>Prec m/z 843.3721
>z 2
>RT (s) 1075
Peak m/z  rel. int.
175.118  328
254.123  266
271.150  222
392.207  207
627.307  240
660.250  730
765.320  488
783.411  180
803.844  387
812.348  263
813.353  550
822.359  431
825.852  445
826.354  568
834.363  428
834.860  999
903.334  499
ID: NRC[Carbamidomethyl]NDQDTRTSYR
Est. probability: 90%
Modified residues: carbamidomethylation on C3; Calculated monoisotopic mass: 1684.7336 Da; Explained intensity: 53%; Backbone bonds with an ion: 4 of 12; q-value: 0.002; Protein's organism: Equus caballus; Neutral mass: 1684.730 Da; Stretches of unproven order: N1-R2, C3-D5, Q6-D7, T8-Y12
Annotated peaks:
- 175.118: y1
- 254.123: b2-17
- 271.150: b2
- 392.207: y6(2+)
- 660.250: b5
- 783.411: y6
- 834.363: precursor-18(2+)
- 834.860: precursor-17(2+)
- 903.334: b7

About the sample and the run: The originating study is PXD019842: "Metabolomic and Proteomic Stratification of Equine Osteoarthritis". Sample: Equus caballus. Sample conditions: material: synovial fluid; extract: ProteoMiner depleted. Digestion of the proteins employed trypsin. Instrument = Q Exactive.